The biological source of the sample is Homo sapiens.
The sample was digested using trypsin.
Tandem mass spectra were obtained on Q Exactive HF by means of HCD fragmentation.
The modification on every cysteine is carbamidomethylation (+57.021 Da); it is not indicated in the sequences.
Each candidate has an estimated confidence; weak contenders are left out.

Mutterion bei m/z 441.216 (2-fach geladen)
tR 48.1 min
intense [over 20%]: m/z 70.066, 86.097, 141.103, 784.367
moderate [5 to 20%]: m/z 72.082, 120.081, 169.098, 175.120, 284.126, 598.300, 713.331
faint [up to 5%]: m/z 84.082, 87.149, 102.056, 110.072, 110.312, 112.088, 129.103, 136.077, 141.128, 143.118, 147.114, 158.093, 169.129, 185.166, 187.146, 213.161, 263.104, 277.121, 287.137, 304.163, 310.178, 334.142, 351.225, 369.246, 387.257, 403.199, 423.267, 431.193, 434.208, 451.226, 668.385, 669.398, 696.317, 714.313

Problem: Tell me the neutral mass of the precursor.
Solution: Result 880.417 Da; calc: (m/z − 1.00728) × 2.

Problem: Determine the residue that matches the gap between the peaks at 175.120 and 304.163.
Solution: It works out to 129.043, which fits glutamate (E) (residue mass 129.043).

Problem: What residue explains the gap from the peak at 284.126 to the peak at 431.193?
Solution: Measured gap 147.067 versus residue mass 147.068: a match to phenylalanine (F).

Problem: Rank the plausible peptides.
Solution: PADFFER (0.99)

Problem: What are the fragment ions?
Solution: [(70.07, "imm(P)"), (102.06, "imm(E)"), (112.09, "imm(R-NH3)"), (120.08, "imm(F)"), (141.10, "a2"), (158.09, "y1-NH3"), (169.10, "b2"), (175.12, "y1"), (263.10, "int. DF"), (277.12, "int. FE"), (284.13, "b3"), (287.14, "y2-NH3"), (304.16, "y2"), (334.14, "int. ADF"), (403.20, "a4"), (431.19, "b4"), (434.21, "y3-NH3"), (451.23, "y3"), (598.30, "y4"), (713.33, "y5"), (784.37, "y6")]

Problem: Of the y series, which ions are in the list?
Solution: y1, y2, y3, y4, y5 and y6.

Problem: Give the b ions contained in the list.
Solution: b2, b3 and b4.

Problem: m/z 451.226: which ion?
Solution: The peak at m/z 451.226 is assigned to y3, which represents the last 3 residues (FER), charge 1+.